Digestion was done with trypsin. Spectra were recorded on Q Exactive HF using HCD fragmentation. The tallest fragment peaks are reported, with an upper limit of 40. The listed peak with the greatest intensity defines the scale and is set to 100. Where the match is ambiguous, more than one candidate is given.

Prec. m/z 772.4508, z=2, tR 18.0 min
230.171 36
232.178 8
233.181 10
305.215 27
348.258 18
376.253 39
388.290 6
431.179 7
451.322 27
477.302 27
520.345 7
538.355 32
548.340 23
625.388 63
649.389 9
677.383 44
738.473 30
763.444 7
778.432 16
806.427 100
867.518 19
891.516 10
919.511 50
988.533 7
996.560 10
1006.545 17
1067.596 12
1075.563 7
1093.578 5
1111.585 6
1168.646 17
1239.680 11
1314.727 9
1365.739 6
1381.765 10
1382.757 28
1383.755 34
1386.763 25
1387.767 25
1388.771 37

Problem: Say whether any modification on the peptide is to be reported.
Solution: Yes, the peptide bears a TMTpro tag on the N-terminus and a TMTpro tag on K9.

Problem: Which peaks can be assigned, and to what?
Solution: 305.215 is tag ion, 348.258 is a(1)+, 376.253 is b(1)+, 431.179 is int TAEE, 451.322 is y(1)+, 477.302 is b(2)+, 520.345 is a(3)+, 538.355 is y(2)+, 548.340 is b(3)+, 625.388 is y(3)+, 649.389 is a(4)+, 677.383 is b(4)+, 738.473 is y(4)+, 763.444 is p-H2O++, 778.432 is a(5)+, 806.427 is b(5)+, 867.518 is y(5)+, 891.516 is a(6)+, 919.511 is b(6)+, 988.533 is b(7)-H2O+, 996.560 is y(6)+, 1006.545 is b(7)+, 1067.596 is y(7)+, 1075.563 is b(8)-H2O+, 1093.578 is b(8)+, 1168.646 is y(8)+

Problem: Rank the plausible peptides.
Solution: (+304.21)-ATAEEISSK(+304.21), very strong, 99%

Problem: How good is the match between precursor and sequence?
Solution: Computed m/z 772.4448, giving +7.8 ppm error.

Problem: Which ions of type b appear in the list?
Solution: b1, b2, b3, b4, b5, b6, b7 and b8.

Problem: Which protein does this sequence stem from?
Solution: 2,4-dienoyl-CoA reductase [(3E)-enoyl-CoA-producing], mitochondrial (Decr1, Q9CQ62), residues 98 to 106.